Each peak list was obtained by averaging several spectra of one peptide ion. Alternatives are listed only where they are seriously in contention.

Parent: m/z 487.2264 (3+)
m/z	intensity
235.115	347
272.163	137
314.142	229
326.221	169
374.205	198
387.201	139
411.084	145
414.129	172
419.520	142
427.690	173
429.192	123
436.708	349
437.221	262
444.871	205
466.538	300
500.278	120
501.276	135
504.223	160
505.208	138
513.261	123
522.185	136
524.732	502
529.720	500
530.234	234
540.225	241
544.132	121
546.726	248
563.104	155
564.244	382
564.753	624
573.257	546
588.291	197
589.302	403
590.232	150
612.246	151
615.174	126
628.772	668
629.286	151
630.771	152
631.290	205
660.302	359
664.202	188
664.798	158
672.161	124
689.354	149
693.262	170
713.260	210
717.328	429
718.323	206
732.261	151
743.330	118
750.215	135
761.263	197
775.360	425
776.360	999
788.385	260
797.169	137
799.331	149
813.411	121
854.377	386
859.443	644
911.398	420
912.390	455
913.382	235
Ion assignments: y2 at 272.16; y4 at 500.28; y5 at 660.30; y6 at 717.33; y7 at 854.38; y7++ at 427.69; y8 at 911.40; y9++ at 524.73; y10++ at 573.26; b6 at 743.33; y10-H2O++ at 564.24; y10-NH3++ at 564.75; y11-NH3++ at 628.77; internal PHGH at 429.19; y6 13C at 718.32; y8 13C at 912.39; y8 13C2 at 913.38
Matches:
  WQPHGHGC[Carbamidomethyl]DLPR, probability 99%
Elemental formula: C63H90N22O17S
Theoretical neutral mass: 1458.6575 Da
Order not fixed by the main ion series: W1-Q2, D9-L10, P11-R12

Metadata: Sample organism: Zea mays. The experiment used CID for fragmentation.